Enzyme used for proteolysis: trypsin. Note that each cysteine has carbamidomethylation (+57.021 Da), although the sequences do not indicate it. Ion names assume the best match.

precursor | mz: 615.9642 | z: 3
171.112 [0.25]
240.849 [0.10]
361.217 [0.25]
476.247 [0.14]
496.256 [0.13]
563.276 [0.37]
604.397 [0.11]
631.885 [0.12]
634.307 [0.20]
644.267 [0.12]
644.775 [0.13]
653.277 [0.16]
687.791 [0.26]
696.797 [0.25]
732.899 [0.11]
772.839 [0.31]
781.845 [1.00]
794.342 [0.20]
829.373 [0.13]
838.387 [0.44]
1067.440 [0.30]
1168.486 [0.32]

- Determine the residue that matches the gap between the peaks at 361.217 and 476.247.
  The peaks are 115.030 apart, matching aspartate (D) with residue mass 115.027.

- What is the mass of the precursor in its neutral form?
  Mass (neutral) 1844.871 Da, computed as (m/z − 1.00728) × 3.

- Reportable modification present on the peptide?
  Modifications to report: none.

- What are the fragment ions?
  - y(3), 361.217
- y(4), 476.247
- y(5), 563.276
- y(6), 634.307
- y(7), 794.342
- y(10), 1067.440
- y(11), 1168.486
- y(12)^2, 653.277
- y(13)^2, 696.797
- y(15)^2, 781.845
- y(16)^2, 838.387
- b(2), 171.112
- y(12)-H2O^2, 644.267
- y(13)-H2O^2, 687.791
- y(15)-H2O^2, 772.839
- y(16)-H2O^2, 829.373

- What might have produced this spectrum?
  GLIGISHTGSECASDVSR (near certain, 99%)

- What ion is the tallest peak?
  m/z 781.845, ion y(15)^2, the last 15 residues (GISHTGSECASDVSR), charge 2+.

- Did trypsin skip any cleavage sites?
  No missed sites.